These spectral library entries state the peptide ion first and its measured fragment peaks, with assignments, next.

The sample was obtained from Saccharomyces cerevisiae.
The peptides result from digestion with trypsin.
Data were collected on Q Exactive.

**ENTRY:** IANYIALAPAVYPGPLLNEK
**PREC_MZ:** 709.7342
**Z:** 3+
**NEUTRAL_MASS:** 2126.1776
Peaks
mz 155.081 h 7.5 id int. PG
mz 157.133 h 8.1 id a2
mz 169.097 h 16.5 id int. AP
mz 185.128 h 15.4 id b2
mz 268.165 h 17.2 id int. PAV
mz 293.113 h 4.9
mz 299.171 h 7.4 id b3
mz 337.222 h 5.6
mz 349.148 h 5.4 id int. ANY
mz 357.213 h 5.7 id y6++
mz 365.218 h 8.2 id int. PGPL
mz 390.197 h 8.8 id y3
mz 434.248 h 28.0 id y8++
mz 462.232 h 8.4 id b4
mz 478.303 h 7.8 id int. PGPLL
mz 498.339 h 8.0
mz 503.280 h 11.5 id y4
mz 516.240 h 6.5
mz 533.268 h 7.1
mz 575.317 h 10.3 id b5
mz 601.333 h 4.6
mz 629.328 h 12.6 id b6-NH3
mz 646.354 h 16.4 id b6
mz 672.371 h 4.8
mz 700.367 h 13.3
mz 713.418 h 19.8 id y6
mz 717.390 h 11.3
mz 721.387 h 6.4
mz 728.416 h 4.7
mz 739.396 h 5.5
mz 742.414 h 6.5 id b7-NH3
mz 759.436 h 6.6 id b7
mz 770.438 h 30.8 id y7
mz 813.447 h 9.4 id b8-NH3
mz 830.475 h 16.9 id b8
mz 850.470 h 6.8 id y8-NH3
mz 867.491 h 100.0 id y8
mz 1030.556 h 17.8 id y9
mz 1120.588 h 10.9
mz 1297.717 h 5.9 id y12
//
Assignment confidence: 99%

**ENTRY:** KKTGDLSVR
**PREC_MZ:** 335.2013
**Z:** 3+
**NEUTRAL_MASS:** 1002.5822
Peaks
mz 70.029 h 7.7
mz 70.066 h 14.8
mz 72.081 h 38.8 id imm(V)
mz 74.061 h 7.7 id imm(T)
mz 84.081 h 81.4 id imm(K-NH3)
mz 86.097 h 91.3 id imm(L/I)
mz 88.040 h 12.7 id imm(D)
mz 102.055 h 4.2
mz 110.071 h 19.9
mz 120.081 h 11.0
mz 129.102 h 36.8 id b2++
mz 130.086 h 9.0
mz 136.076 h 13.2
mz 141.066 h 12.5 id int. TG-H2O
mz 147.112 h 9.6
mz 155.044 h 7.0
mz 158.092 h 8.0 id y1-NH3
mz 159.076 h 8.3 id int. TG
mz 159.112 h 10.8 id int. SV-CO
mz 173.128 h 4.1 id int. LS-CO
mz 175.119 h 48.2 id y1
mz 187.070 h 7.4
mz 187.107 h 25.2 id int. SV
mz 201.122 h 16.6 id int. LS
mz 209.139 h 3.7
mz 220.639 h 12.7
mz 257.136 h 7.7 id b5-NH3++
mz 274.187 h 22.1 id y2
mz 291.168 h 7.8
mz 299.680 h 18.6
mz 303.214 h 9.6
mz 312.177 h 7.0
mz 326.177 h 7.1
mz 361.219 h 100.0 id y3
mz 365.210 h 4.1
mz 434.207 h 7.0
mz 440.271 h 8.7
mz 474.303 h 17.3 id y4
mz 513.263 h 9.2 id b5-NH3
mz 530.288 h 6.4 id b5
//
Assignment confidence: 99%

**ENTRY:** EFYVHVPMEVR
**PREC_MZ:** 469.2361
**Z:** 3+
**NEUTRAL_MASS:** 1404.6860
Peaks
mz 102.055 h 4.9 id a1
mz 110.071 h 29.5 id imm(H)
mz 120.081 h 54.6 id imm(F)
mz 129.102 h 3.9
mz 136.075 h 54.8 id imm(Y)
mz 158.092 h 3.5 id y1-NH3
mz 166.061 h 4.1
mz 166.086 h 5.9
mz 175.118 h 11.4 id y1
mz 186.091 h 6.3
mz 187.143 h 3.5
mz 209.139 h 23.7 id int. VH-CO
mz 219.148 h 5.9
mz 220.107 h 4.6
mz 231.112 h 47.9
mz 235.143 h 8.4
mz 237.134 h 37.3 id int. VH
mz 249.122 h 13.3 id a2
mz 259.108 h 4.2 id b2-H2O
mz 274.186 h 27.3 id y2
mz 316.164 h 9.8 id y5++
mz 319.210 h 3.4
mz 336.201 h 10.8 id int. VHV
mz 358.144 h 3.6 id int. PME
mz 385.218 h 3.6 id y3-H2O
mz 400.197 h 29.7 id int. YVH
mz 403.230 h 17.6 id y3
mz 422.171 h 3.1 id b3-H2O
mz 434.227 h 10.7 id y7++
mz 471.272 h 6.1
mz 499.264 h 6.1 id int. YVHV
mz 500.353 h 4.1
mz 534.270 h 14.5 id y4
mz 614.295 h 3.5 id y5-NH3
mz 630.299 h 4.9
mz 631.320 h 100.0 id y5
mz 658.293 h 12.9 id b5-H2O
mz 730.388 h 23.6 id y6
mz 757.364 h 9.2 id b6-H2O
mz 867.449 h 9.3 id y7
//
Assignment confidence: 99%

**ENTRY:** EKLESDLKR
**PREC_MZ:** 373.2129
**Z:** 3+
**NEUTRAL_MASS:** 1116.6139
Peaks
mz 84.045 h 8.3 id imm(E-H2O)
mz 84.081 h 17.2 id imm(K-NH3)
mz 86.097 h 100.0 id imm(L/I)
mz 91.058 h 24.0
mz 102.055 h 9.1 id a1
mz 129.102 h 39.4
mz 130.086 h 7.7
mz 131.081 h 44.8
mz 131.118 h 11.1
mz 143.117 h 15.1
mz 147.112 h 18.3
mz 157.133 h 9.5
mz 159.076 h 35.1
mz 159.112 h 13.5
mz 175.119 h 22.5 id y1
mz 197.128 h 11.0
mz 199.180 h 6.4
mz 208.652 h 18.0 id y3++
mz 230.113 h 13.3
mz 240.133 h 7.2 id b2-H2O
mz 275.172 h 7.6
mz 285.009 h 17.5
mz 287.007 h 48.9
mz 303.214 h 11.7 id y2
mz 355.069 h 23.2
mz 355.199 h 7.6
mz 357.067 h 82.2
mz 375.081 h 6.5
mz 388.254 h 7.2
mz 403.229 h 24.9
mz 497.317 h 6.4
mz 503.281 h 19.5
mz 516.313 h 23.0
mz 519.274 h 7.1
mz 558.336 h 11.9
mz 587.349 h 57.9
mz 594.371 h 12.0
mz 614.313 h 12.1
mz 618.355 h 8.9 id y5
mz 631.339 h 11.9
//
Assignment confidence: 95%

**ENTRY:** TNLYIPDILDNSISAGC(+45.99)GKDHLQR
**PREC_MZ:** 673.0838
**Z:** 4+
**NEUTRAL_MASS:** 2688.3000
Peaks
mz 185.092 h 13.9 id int. PD-CO
mz 193.097 h 42.2
mz 201.122 h 21.8 id int. SI
mz 213.087 h 58.8 id int. PD
mz 216.098 h 100.0 id b2
mz 221.092 h 15.4
mz 249.159 h 42.2 id int. LY-CO
mz 277.154 h 27.6 id int. LY
mz 303.176 h 13.1 id y2
mz 326.170 h 37.1 id int. IPD
mz 329.181 h 71.5 id b3
mz 416.261 h 14.8 id y3
mz 447.223 h 28.6
mz 451.163 h 15.0
mz 464.250 h 13.3 id a4
mz 488.283 h 22.2
mz 492.246 h 41.3 id b4
mz 530.245 h 17.2 id y9++
mz 553.320 h 48.3 id y4
mz 554.284 h 18.6 id int. PDILD
mz 565.762 h 13.8 id y10++
mz 566.263 h 16.5 id y10++ isotope
mz 605.328 h 36.2 id b5
mz 609.276 h 53.7 id y11++
mz 625.343 h 17.2
mz 665.816 h 19.0 id y12++
mz 668.345 h 25.5 id y5
mz 709.339 h 17.3 id y13++
mz 783.409 h 23.8
mz 823.868 h 41.4 id y15++
mz 853.460 h 16.6 id y7
mz 880.410 h 24.3 id y16++
mz 884.454 h 20.1
mz 936.952 h 16.2 id y17++
mz 994.467 h 15.7 id y18++
mz 1042.990 h 21.2 id y19++
mz 1047.527 h 19.0
mz 1059.479 h 32.8 id y9
mz 1130.520 h 18.4 id y10
mz 1217.549 h 51.0 id y11
//
Assignment confidence: 99%